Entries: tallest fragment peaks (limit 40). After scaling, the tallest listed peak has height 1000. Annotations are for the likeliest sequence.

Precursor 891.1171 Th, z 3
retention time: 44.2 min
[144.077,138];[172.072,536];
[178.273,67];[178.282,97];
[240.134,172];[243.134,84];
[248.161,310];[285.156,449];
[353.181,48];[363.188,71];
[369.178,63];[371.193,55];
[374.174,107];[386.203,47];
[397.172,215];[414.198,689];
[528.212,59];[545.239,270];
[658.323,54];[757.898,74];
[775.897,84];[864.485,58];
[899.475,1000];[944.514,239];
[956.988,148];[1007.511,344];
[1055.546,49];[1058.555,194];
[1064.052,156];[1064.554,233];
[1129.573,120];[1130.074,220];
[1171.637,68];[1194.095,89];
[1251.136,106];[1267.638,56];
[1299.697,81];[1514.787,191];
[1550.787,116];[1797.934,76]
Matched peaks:
248.161,y2
363.188,y3
944.514,y8
1058.555,y9
1171.637,y10
1299.697,y11
1514.787,y13
757.898,y13++
1797.934,y16
899.475,y16++
956.988,y17++
1007.511,y18++
1064.052,y19++
1129.573,y20++
1194.095,y21++
172.072,b1
285.156,b2
414.198,b3
545.239,b4
658.323,b5
1055.546,y19-NH3++
397.172,b3-NH3
528.212,b4-NH3
144.077,a1
386.203,a3
243.134,internal LE
371.193,internal PSVS
374.174,internal LEM
1064.554,y19++ isotope
1130.074,y20++ isotope
Candidates, best first:
#1 [Carbamyl]-QLEMLTDPSVSQQINPRNTIDTK, 90%
Chemical formula: C111H187N33O41S; Precursor mass error: +0.4 ppm; Cleavages seen: 14 of 22; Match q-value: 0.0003; Species: Homo sapiens; Observed mass: 2670.329 Da; Order taken from the database: P8-V10, S11-Q12, P16-I20, T22-K23

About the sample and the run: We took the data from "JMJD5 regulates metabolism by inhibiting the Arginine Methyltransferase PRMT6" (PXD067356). The study's record names Homo sapiens and Mus musculus. Experimental condition: genotype: JMJD5 wild type. Digestion of the proteins employed trypsin. Run on Orbitrap Fusion Lumos, fragmented with HCD.